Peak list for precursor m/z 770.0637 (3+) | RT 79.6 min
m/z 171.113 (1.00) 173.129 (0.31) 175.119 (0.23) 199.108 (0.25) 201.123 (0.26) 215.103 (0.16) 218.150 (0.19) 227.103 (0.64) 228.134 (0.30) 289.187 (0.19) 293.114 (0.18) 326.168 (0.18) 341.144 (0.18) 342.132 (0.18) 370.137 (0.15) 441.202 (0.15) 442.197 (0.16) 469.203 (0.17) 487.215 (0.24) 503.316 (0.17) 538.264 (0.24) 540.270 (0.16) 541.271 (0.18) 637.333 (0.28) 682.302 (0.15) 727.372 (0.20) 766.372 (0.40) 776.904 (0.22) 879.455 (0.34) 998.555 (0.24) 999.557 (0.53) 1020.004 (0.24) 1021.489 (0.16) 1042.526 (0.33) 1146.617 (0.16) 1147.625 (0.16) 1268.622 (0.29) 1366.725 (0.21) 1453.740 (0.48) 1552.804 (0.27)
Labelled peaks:
mz,ion
218.150,y2 +AK
289.187,y3 +A
503.316,y5 +TL
1146.617,y10
1453.740,y13 +SGY
727.372,y13 2+
1552.804,y14 +V
776.904,y14 2+
1020.004,y20 2+
171.113,b2 +AV
201.123,y2-NH3
1147.625,y10 13C
Putative IDs:
* AVVGGSADVVSGYYEHTITLAAK [90%]
Theoretical neutral mass: 2307.1747 Da
Share of listed intensity explained: 34%
Cleavages seen: 8 of 22
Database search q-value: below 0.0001
Taxon: Paracoccus denitrificans
Order taken from the database: A1-V2, G4-V9, S11-Y13, Y14-I18, T19-L20, A22-K23

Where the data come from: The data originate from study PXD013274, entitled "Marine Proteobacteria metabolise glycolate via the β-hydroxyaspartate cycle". Sample origin: Paracoccus denitrificans PD1222. Conditions of this sample: strain: PD1222; material: cells; time: mid-exponential phase; extract: SDS lysate, tryptic peptides (SP3). Proteolytic enzyme: trypsin. Tandem mass spectra were obtained on Q Exactive.